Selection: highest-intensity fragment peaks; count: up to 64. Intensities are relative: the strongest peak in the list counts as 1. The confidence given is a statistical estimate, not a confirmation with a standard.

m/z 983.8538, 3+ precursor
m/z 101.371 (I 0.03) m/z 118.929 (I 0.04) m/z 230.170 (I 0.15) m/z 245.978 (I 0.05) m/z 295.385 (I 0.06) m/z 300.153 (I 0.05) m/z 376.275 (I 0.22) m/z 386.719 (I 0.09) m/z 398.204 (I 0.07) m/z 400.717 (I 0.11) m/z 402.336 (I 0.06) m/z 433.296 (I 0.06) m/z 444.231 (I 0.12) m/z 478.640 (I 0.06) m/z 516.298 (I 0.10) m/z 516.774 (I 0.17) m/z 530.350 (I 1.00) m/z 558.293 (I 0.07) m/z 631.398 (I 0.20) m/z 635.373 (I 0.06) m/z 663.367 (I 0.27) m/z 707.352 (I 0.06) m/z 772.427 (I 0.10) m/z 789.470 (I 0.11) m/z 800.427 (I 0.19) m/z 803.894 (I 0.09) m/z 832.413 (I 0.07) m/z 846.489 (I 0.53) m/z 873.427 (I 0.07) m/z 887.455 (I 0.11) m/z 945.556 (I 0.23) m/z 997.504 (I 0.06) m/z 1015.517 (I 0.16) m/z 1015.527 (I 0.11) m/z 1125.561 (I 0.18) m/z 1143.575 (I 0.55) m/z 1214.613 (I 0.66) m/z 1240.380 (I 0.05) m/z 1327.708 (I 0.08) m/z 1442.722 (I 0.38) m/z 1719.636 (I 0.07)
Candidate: (+229.16)-QGTFHSQQALDYGTQLVGGTTPGK(+229.16)
Estimated probability: 0.99
Precursor mass error: -0.1 ppm | Intensity explained: 83% | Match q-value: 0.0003 | Protein: Succinate--CoA ligase [ADP/GDP-forming] subunit alpha, mitochondrial (SUCLG1, A0A8C0N6R2) | Location: 67-90 | Measured neutral mass: 2948.540 Da
Annotation: y1 376.275, y2 433.296, y3 530.350, y4 631.398, y6 789.470, y7 846.489, y8 945.556, b3 516.298, b4 663.367, b5 800.427, b5++ 400.717, b6 887.455, b6++ 444.231, b7 1015.517, b8 1143.575, b9 1214.613, b10 1327.708, b11 1442.722, y11-H2O++ 635.373, b7-H2O 997.504, b8-H2O 1125.561, b14-H2O++ 873.427, a5 772.427, internal ALD 300.153, cleaved tag 230.170

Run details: The sample was taken from Canis lupus familiaris. Sample details: strain: MDCK-II. enzyme=trypsin. The measurements were made on Orbitrap Fusion Lumos.